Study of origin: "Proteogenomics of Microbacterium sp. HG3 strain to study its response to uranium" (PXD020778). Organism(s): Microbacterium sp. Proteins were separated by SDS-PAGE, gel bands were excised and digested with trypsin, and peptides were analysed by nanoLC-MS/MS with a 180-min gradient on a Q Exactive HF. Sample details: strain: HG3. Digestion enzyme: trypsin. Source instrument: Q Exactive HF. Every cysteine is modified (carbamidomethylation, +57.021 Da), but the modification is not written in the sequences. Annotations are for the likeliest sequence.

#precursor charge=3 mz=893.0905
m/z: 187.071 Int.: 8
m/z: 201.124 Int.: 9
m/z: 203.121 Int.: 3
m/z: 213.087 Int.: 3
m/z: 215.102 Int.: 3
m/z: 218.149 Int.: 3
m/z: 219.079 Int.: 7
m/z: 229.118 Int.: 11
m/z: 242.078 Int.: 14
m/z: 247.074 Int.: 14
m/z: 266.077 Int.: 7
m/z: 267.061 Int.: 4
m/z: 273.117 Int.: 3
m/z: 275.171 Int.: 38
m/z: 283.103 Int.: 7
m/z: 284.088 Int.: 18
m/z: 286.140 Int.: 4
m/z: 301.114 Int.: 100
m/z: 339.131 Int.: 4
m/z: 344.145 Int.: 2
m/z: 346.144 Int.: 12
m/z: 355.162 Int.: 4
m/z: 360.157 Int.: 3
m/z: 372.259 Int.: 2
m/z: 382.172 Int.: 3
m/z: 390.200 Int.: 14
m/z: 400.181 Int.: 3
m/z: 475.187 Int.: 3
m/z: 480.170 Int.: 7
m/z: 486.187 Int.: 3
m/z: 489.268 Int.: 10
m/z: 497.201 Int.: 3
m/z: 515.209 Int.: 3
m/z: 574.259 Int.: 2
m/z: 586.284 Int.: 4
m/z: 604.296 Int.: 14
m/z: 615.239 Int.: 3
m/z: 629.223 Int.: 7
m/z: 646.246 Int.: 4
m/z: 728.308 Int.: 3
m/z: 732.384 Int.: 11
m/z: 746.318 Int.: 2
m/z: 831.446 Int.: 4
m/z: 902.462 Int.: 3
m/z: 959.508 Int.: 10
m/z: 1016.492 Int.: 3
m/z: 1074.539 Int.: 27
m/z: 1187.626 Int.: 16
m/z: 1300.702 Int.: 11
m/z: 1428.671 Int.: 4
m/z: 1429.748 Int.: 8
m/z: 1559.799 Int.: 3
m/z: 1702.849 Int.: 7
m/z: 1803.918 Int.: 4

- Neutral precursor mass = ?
  2676.250 Da, the result of (m/z minus 1.00728) times 3.

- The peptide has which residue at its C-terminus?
  K, lysine.

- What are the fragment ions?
  int(GE): 187.071
y2-NH3+: 201.124
int(VD): 215.102
y2+: 218.149
int(DM-CO): 219.079
int(EV): 229.118
int(DM): 247.074
a3+: 273.117
y3+: 275.171
b3-H2O+: 283.103
b3-NH3+: 284.088
int(GEV): 286.140
b3+: 301.114
int(EVD): 344.145
int(VDM): 346.144
int(MVE): 360.157
b4-H2O+: 382.172
y4+: 390.200
b4+: 400.181
int(EVDM): 475.187
y5+: 489.268
b5-H2O+: 497.201
b5+: 515.209
y6-H2O+: 586.284
y6+: 604.296
b6-NH3+: 629.223
b6+: 646.246
y7+: 732.384
y8+: 831.446
y17++: 902.462
y9+: 959.508
y19++: 1016.492
y10+: 1074.539
y11+: 1187.626
y12+: 1300.702
y13+: 1429.748
y16+: 1702.849
y17+: 1803.918

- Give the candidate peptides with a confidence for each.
  NGEVDMVETGSQ(+0.98)ELIDQVKDVDGAK
P(correct): 90%

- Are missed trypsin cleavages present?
  1, namely after K19.

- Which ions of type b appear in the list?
  b3, b4, b5 and b6.

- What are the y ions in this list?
  y2, y3, y4, y5, y6, y7, y8, y9, y10, y11, y12, y13, y16, y17 and y19.

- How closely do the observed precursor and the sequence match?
  With a calculated m/z of 893.0885, the error comes to +2.3 ppm.